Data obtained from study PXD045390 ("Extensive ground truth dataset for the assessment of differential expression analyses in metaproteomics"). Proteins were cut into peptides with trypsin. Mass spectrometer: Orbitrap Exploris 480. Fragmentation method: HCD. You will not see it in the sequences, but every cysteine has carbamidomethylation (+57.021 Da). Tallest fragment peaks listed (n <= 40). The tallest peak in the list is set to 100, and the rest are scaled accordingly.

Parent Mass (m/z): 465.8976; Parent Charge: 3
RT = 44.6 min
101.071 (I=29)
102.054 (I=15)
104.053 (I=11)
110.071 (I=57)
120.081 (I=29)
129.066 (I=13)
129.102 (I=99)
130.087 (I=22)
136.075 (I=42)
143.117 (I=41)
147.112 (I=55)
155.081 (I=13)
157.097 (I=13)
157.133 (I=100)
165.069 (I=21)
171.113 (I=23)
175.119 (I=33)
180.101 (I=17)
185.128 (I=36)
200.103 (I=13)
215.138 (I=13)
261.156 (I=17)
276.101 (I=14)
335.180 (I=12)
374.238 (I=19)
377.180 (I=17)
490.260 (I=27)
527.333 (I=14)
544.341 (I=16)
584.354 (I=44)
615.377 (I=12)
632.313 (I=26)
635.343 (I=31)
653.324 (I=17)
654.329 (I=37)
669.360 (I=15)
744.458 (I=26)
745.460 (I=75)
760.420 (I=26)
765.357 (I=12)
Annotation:
129.102	y1-H2O
147.112	y1
136.075	imm Y
635.343	y5
130.087	y1-NH3
102.054	imm E
215.138	a2
765.357	y6-NH3
104.053	imm M
Top candidate: LEKGEGM[+15.9949]PDYLK
Confidence: low